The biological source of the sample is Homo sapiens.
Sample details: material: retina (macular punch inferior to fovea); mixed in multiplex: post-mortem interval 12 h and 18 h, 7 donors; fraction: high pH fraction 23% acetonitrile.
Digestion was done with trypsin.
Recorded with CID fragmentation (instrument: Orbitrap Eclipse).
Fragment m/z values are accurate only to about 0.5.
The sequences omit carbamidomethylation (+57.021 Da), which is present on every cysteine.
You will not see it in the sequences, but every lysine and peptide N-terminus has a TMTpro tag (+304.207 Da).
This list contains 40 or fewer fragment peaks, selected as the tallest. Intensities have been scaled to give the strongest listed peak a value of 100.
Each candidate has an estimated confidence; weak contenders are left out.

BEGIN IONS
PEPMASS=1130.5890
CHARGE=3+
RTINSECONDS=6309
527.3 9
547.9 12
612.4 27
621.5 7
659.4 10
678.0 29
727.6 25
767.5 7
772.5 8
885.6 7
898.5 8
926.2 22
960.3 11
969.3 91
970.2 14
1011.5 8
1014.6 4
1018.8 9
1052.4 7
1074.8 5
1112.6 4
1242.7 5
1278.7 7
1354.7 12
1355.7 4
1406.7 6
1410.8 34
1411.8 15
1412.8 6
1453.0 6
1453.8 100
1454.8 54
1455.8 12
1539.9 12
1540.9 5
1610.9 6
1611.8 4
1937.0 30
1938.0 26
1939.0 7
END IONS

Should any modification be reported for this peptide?
Yes, it has oxidation on M2.

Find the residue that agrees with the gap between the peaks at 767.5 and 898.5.
The gap is 131.0, which matches methionine (M), residue mass 131.0.

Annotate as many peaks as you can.
659.4 is y5 | 678.0 is b9++ | 727.6 is b10++ | 767.5 is b4 | 772.5 is y6 | 885.6 is y7 | 898.5 is b5 | 926.2 is b14++ | 960.3 is y17-H2O++ | 969.3 is y17++ | 1011.5 is b6 | 1014.6 is y8 | 1018.8 is y18++ | 1074.8 is b17++ | 1112.6 is b7 | 1242.7 is y10 | 1354.7 is b9 | 1355.7 is b9 isotope | 1410.8 is y12 | 1411.8 is y12 isotope | 1453.8 is b10 | 1454.8 is b10 isotope | 1539.9 is y13 | 1540.9 is y13 isotope | 1610.9 is y14 | 1611.8 is y14 isotope | 1937.0 is y17 | 1938.0 is y17 isotope

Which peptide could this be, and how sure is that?
1) VM(+15.99)SEMLTELVPTQAEPADLELLQELNR (85%)
2) VMSEM(+15.99)LTELVPTQAEPADLELLQELNR (15%)

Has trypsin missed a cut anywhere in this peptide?
Missed sites: 0.

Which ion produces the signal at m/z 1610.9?
The peak at m/z 1610.9 belongs to y14, i.e. the last 14 residues (AEPADLELLQELNR), charge 1+.

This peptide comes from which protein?
Target of Myb1 membrane trafficking protein (TOM1, O60784), residues 233 to 259.